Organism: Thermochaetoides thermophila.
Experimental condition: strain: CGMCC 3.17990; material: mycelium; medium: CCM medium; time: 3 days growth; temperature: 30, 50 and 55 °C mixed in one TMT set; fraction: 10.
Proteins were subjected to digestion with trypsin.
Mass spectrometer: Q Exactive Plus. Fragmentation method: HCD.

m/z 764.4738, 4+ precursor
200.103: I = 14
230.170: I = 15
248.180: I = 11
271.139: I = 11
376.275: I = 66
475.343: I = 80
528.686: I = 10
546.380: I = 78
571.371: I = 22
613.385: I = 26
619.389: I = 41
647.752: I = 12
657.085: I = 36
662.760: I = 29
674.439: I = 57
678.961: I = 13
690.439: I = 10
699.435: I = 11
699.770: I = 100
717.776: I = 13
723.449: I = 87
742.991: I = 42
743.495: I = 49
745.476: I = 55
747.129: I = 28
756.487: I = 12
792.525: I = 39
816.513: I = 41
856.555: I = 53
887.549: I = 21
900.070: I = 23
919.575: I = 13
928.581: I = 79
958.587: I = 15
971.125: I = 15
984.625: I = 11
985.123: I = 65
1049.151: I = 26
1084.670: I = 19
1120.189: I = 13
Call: (+229.16)-K(+229.16)K(+229.16)GEIIQVQSGLQAAAAQAVK(+229.16)
Match confidence: very strong
Runners-up: none found
Molecular formula: C125[13C]16H244N32[15N]4O37; Precursor error: -2.5 ppm; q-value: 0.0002; Protein match: Prefoldin subunit 6 (CTHT_0018530, G0S2U6); Taxon: Chaetomium thermophilum; Precursor neutral mass: 3053.866 Da; Order not fixed by the main ion series: K1-I6
Peak annotations: y(1) 376.275; y(2) 475.343; y(3) 546.380; y(4) 674.439; y(5) 745.476; y(6) 816.513; y(7) 887.549; y(8) 958.587; b(6)++ 678.961; b(7)++ 742.991; b(8)++ 792.525; b(8)+++ 528.686; b(9)++ 856.555; b(9)+++ 571.371; b(10)++ 900.070; b(11)++ 928.581; b(11)+++ 619.389; b(12)++ 985.123; b(12)+++ 657.085; b(13)++ 1049.151; b(13)+++ 699.770; b(14)++ 1084.670; b(14)+++ 723.449; b(15)++ 1120.189; b(15)+++ 747.129; b(11)-H2O++ 919.575; QA internal 200.103; QAA internal 271.139; whole tag 230.170; b(7)++ M+1 743.495